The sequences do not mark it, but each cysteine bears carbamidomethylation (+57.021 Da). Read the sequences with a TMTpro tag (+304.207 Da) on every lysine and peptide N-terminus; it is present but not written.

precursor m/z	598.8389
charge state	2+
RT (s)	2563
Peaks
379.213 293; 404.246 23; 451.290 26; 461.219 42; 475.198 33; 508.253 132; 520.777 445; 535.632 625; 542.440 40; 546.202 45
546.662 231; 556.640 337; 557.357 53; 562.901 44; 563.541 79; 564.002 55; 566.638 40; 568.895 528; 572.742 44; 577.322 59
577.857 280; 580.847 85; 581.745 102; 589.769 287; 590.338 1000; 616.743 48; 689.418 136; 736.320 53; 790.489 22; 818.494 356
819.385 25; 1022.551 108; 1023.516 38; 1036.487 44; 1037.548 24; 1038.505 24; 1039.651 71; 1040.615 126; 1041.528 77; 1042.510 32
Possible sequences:
- RVEEFGR | 98%
Modified residues: only the fixed ones
Chemical formula: C46[13C]7H86N14[15N]2O15
Share of listed intensity explained: 33%
Source protein: Phosphoribosylformylglycinamidine cyclo-ligase (purM, A0A291QBQ2)
Organism: Streptomyces formicae
Residues the ladder does not order: R1-E3, F5-G6
Peaks accounted for: 379.213 y3 | 508.253 y4 | 590.338 precursor-NH3++ | 689.418 b3 | 818.494 b4 | 1022.551 b6

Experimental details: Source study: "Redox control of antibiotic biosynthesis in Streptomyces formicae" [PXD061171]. The sample is from Streptomyces formicae. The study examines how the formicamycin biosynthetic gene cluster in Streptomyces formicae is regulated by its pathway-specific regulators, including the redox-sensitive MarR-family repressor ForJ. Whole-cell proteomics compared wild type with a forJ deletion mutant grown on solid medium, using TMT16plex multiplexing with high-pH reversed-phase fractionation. Experimental condition: material: whole-cell biomass; medium: SFM agar; time: 5 days growth. Digest: trypsin. For these measurements the instrument was Orbitrap Eclipse and fragmentation was done by CID.